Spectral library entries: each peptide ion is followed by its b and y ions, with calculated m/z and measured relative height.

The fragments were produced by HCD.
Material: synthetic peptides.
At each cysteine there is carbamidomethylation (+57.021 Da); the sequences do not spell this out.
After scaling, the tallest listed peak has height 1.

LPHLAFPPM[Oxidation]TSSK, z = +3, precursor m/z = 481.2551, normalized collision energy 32
[147.11,0.110] = y1
[211.14,0.040] = b2
[234.14,0.060] = y2
[266.67,0.020] = b5^2
[321.18,0.080] = y3
[333.66,0.130] = y6^2
[348.20,0.170] = b3
[382.19,0.710] = y7^2
[388.73,0.110] = b7^2
[422.22,0.180] = y4
[437.25,0.020] = b8^2
[461.29,0.080] = b4
[532.32,0.370] = b5
[569.26,0.150] = y5
[664.84,0.020] = y12^2
[666.31,1.000] = y6
[679.39,0.690] = b6
[763.37,0.280] = y7

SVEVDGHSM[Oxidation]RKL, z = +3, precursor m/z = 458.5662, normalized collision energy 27
[132.10,0.010] = y1
[187.11,0.210] = b2
[316.15,0.020] = b3
[394.22,0.020] = y6^2
[422.73,0.110] = y7^2
[480.24,0.100] = y8^2
[529.77,0.190] = y9^2
[594.30,1.000] = y10^2
[643.83,0.030] = y11^2
[650.37,0.030] = y5
[959.47,0.010] = y8

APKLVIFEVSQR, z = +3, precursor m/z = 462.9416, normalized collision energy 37
[169.10,0.070] = b2
[175.12,0.340] = y1
[195.61,0.010] = y3^2
[245.14,0.010] = y4^2
[297.19,0.130] = b3
[303.18,0.110] = y2
[390.21,0.850] = y3
[410.28,0.280] = b4
[489.28,1.000] = y4
[509.34,0.550] = b5
[618.32,0.680] = y5
[622.43,0.360] = b6
[765.39,0.380] = y6
[769.50,0.060] = b7
[878.47,0.030] = y7
[898.54,0.030] = b8
[977.54,0.020] = y8
[1090.63,0.020] = y9

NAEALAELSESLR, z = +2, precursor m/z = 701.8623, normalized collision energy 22
[175.12,0.080] = y1
[186.09,0.430] = b2
[288.20,0.060] = y2
[315.13,0.350] = b3
[375.24,0.160] = y3
[386.17,0.530] = b4
[499.25,0.420] = b5
[504.28,0.230] = y4
[509.28,0.020] = y9^2
[544.80,0.010] = y10^2
[570.29,0.250] = b6
[591.31,0.510] = y5
[609.32,0.120] = y11^2
[644.84,0.020] = y12^2
[699.33,0.190] = b7
[704.39,0.360] = y6
[812.41,0.180] = b8
[833.44,0.580] = y7
[899.45,0.080] = b9
[904.47,1.000] = y8
[1017.56,0.460] = y9
[1028.49,0.010] = b10
[1088.59,0.470] = y10
[1115.52,0.020] = b11
[1217.64,0.200] = y11

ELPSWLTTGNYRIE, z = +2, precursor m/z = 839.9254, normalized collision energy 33
[243.13,0.080] = b2
[340.19,0.020] = b3
[417.25,0.050] = y3
[427.22,0.020] = b4
[580.31,0.080] = y4
[613.30,0.030] = b5
[626.82,0.030] = y10^2
[694.35,0.080] = y5
[709.86,0.060] = b12^2
[718.86,0.150] = y12^2
[751.37,0.320] = y6
[852.42,0.430] = y7
[953.47,1.000] = y8
[1066.55,0.570] = y9
[1252.63,0.210] = y10
[1339.66,0.200] = y11
[1418.71,0.020] = b12
[1436.72,0.180] = y12

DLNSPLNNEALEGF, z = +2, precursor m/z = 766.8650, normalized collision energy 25
[166.09,0.750] = y1
[223.11,1.000] = y2
[229.12,0.150] = b2
[343.16,0.180] = b3
[352.15,0.350] = y3
[430.19,0.320] = b4
[465.23,0.130] = y4
[536.27,0.090] = y5
[640.33,0.090] = b6
[665.31,0.040] = y6
[754.37,0.110] = b7
[779.36,0.060] = y7
[868.42,0.060] = b8
[893.40,0.040] = y8
[997.46,0.180] = b9
[1006.48,0.030] = y9
[1068.50,0.390] = b10
[1103.54,0.160] = y10
[1181.58,0.220] = b11
[1190.57,0.040] = y11
[1310.62,0.120] = b12

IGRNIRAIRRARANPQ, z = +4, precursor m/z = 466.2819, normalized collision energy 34
[147.08,0.400] = y1
[244.13,1.000] = y2
[406.73,0.200] = y7^2
[540.33,0.400] = b14^3